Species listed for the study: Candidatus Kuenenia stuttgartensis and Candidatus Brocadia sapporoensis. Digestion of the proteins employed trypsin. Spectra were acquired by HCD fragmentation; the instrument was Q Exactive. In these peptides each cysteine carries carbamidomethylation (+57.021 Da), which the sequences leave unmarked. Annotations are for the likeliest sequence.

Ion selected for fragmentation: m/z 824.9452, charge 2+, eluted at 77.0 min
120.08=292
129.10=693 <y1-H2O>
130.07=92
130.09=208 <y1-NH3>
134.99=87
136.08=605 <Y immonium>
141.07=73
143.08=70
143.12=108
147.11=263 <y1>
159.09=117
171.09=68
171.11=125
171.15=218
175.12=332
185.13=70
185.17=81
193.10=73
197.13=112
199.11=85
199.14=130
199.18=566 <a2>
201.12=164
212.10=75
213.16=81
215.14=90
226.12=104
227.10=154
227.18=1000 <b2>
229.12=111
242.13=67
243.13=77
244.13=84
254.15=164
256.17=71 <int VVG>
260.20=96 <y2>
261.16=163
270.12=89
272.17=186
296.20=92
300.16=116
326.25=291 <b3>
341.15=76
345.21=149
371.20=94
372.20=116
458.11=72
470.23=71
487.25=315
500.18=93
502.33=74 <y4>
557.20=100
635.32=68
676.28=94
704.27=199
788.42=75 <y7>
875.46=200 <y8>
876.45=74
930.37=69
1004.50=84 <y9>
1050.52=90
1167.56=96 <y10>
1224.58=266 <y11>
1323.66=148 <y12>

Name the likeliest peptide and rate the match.
LLVVGYESGNDEILK (prob. 0.99)

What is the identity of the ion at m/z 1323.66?
At m/z 1323.66 the ion is y12, which denotes the last 12 residues (VGYESGNDEILK), charge 1+.